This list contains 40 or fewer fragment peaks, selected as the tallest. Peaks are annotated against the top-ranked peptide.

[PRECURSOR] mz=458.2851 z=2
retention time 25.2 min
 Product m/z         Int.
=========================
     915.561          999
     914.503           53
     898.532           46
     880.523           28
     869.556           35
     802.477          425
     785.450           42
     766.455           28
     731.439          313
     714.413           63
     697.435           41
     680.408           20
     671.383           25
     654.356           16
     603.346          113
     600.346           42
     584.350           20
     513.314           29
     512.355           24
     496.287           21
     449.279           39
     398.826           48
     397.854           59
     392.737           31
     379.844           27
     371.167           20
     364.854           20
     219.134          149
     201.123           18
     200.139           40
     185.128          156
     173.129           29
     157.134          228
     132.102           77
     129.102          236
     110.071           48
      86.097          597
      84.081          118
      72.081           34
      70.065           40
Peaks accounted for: 84.081 [imm K-NH3], 86.097 [imm L/I], 132.102 [y1], 157.134 [a2], 185.128 [b2], 200.139 [internal AK], 201.123 [y2-H2O], 219.134 [y2], 392.737 [b8++], 449.279 [p-H2O++], 512.355 [b5], 603.346 [y6], 680.408 [b7-NH3], 697.435 [b7], 714.413 [y7-NH3], 731.439 [y7], 766.455 [b8-H2O], 785.450 [y8-NH3], 802.477 [y8], 915.561 [p]
Assignment: LAKKAGQSL (prob. 0.99)
Modified residues: none; Precursor mass error: +0.8 ppm; Bond coverage: 6 of 8; Protein's organism: Homo sapiens; Neutral mass: 914.556 Da

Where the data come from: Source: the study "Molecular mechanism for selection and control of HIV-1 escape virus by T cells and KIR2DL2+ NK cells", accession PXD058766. The study's record names Homo sapiens and Human immunodeficiency virus 1. Sample conditions: strain: CD4.221-C*12:02; material: B lymphoblastoid cells; treatment: HIV-1 NL4-3 PolV472A infection; genotype: virus Pol V472A mutant; time: 3 days post infection; extract: HLA class I peptides (W6/32 immunoprecipitation); fraction: odd fraction pool. Protease treatment was omitted before the peptides were measured. Instrument used: Q Exactive HF.